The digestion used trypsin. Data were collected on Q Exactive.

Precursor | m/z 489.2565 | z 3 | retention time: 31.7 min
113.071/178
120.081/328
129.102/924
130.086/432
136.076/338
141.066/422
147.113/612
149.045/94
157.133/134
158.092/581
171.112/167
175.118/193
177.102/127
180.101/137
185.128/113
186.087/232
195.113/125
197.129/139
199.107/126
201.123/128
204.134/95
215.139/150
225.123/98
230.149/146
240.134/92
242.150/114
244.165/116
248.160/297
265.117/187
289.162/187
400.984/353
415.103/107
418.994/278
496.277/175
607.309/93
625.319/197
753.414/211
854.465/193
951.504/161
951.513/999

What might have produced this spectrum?
NALTDPTKEYSVK
Match confidence: very strong

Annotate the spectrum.
129.10	y1-H2O+
130.09	y1-NH3+
136.08	immonium Y
147.11	y1+
157.13	int(AL-CO)
158.09	a2+
171.11	int(PT-CO)
185.13	int(AL)
186.09	b2+
197.13	int(LT-H2O)
199.11	int(PT)
215.14	int(LT)
230.15	int(TK)
496.28	y4+
607.31	y5-H2O+
625.32	y5+
753.41	y6+
854.47	y7+
951.51	y8+